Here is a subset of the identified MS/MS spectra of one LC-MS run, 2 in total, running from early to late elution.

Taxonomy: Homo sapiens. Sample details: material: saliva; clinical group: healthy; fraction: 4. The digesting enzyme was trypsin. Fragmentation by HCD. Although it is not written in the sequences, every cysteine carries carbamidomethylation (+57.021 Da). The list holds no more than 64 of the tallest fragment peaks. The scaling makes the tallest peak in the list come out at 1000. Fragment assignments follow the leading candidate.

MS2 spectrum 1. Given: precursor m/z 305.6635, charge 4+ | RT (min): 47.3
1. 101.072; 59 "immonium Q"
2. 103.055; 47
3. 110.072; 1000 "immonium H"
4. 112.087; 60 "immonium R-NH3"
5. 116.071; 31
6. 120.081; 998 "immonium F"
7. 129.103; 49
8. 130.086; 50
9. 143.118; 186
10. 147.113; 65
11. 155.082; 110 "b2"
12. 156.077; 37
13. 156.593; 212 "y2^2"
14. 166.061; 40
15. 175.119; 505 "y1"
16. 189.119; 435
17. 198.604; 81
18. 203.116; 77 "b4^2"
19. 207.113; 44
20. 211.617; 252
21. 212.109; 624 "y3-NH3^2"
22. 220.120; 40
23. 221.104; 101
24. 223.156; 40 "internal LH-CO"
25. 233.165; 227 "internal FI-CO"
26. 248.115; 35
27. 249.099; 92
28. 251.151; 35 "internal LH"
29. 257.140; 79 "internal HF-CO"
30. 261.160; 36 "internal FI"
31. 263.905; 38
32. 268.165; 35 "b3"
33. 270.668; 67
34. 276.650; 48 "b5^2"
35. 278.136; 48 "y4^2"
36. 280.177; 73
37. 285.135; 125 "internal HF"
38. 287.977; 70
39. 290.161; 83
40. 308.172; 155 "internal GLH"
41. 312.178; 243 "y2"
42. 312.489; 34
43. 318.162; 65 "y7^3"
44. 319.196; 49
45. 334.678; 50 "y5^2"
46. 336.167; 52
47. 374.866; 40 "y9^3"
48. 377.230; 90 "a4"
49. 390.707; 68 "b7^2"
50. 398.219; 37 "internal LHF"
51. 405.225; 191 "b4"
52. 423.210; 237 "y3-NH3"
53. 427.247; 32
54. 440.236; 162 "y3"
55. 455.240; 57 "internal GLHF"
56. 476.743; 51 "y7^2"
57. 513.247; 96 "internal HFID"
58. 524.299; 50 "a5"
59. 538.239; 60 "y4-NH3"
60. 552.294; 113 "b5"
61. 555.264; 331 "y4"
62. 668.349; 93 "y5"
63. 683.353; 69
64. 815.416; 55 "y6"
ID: PGLHFIDQHR
Probability: 99%
Mods: none; Calculated mass: 1218.6258 Da; Precursor mass error: -0.7 ppm; Protein match: Apoptosis-associated speck-like protein containing a CARD (PYCARD, Q9ULZ3); Location: 110-119; Order not fixed by the main ion series: none

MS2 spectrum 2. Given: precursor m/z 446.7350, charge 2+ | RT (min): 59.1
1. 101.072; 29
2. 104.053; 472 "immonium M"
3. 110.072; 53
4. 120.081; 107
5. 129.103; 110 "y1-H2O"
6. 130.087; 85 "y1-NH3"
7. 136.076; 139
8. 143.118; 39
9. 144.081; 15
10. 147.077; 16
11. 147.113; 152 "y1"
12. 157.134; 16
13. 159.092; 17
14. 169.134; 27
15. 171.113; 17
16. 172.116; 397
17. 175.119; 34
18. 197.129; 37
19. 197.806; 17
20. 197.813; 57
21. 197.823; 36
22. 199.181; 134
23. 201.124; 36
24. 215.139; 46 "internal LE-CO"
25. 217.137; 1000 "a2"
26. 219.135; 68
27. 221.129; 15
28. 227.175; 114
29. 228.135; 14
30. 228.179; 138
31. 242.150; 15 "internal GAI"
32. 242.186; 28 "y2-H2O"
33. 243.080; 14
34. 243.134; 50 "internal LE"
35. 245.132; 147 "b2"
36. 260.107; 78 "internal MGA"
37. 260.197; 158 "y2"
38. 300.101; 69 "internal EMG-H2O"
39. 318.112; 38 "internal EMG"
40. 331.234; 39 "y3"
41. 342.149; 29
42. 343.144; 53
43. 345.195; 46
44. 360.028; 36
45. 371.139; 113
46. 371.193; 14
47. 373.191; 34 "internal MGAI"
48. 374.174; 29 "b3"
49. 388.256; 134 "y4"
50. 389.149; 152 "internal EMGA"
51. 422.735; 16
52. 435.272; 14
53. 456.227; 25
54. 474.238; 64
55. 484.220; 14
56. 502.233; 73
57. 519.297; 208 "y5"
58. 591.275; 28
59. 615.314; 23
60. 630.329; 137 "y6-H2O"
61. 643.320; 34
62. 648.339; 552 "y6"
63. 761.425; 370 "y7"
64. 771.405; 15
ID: MLEMGAIK
Probability: 99%
Mods: none; Calculated mass: 891.4558 Da; Precursor mass error: -0.4 ppm; Protein match: CMP-N-acetylneuraminate-beta-galactosamide-alpha-2,3-sialyltransferase 4 (ST3GAL4, Q11206); Location: 321-328; Order not fixed by the main ion series: none